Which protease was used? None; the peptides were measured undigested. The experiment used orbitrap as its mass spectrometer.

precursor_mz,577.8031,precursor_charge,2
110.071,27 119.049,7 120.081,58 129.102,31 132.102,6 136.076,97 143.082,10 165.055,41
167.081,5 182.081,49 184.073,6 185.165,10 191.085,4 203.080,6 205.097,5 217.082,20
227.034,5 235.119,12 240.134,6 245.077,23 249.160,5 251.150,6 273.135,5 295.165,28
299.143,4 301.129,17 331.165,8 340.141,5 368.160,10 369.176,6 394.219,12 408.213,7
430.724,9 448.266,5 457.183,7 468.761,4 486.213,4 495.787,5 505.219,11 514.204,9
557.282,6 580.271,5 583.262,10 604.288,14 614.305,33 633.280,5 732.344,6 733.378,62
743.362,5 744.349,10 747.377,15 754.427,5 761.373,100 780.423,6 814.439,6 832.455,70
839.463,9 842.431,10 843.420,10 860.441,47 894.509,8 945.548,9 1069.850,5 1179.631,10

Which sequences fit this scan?
KQHYGFVLY
Assignment confidence: firm

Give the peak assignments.
ion	m/z
y1	182.08
y2	295.17
b3	394.22
b4	557.28
b5	614.31
b6	761.37
b7	860.44
b7^2	430.72
b2-17	240.13
b5-17^2	299.14
b6-18	743.36
b6-17	744.35
b7-18	842.43
b7-17	843.42
a6	733.38
int. GF	205.10
int. HY-28	273.14
int. HY	301.13
int. YGF	368.16
int. QHYG	486.21
int. HYGF	505.22
imm. H	110.07
imm. F	120.08
imm. Y	136.08

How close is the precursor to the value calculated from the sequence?
A theoretical m/z of 577.8033 puts the error at -0.3 ppm.

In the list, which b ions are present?
b3, b4, b5, b6 and b7.

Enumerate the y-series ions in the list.
y1 and y2.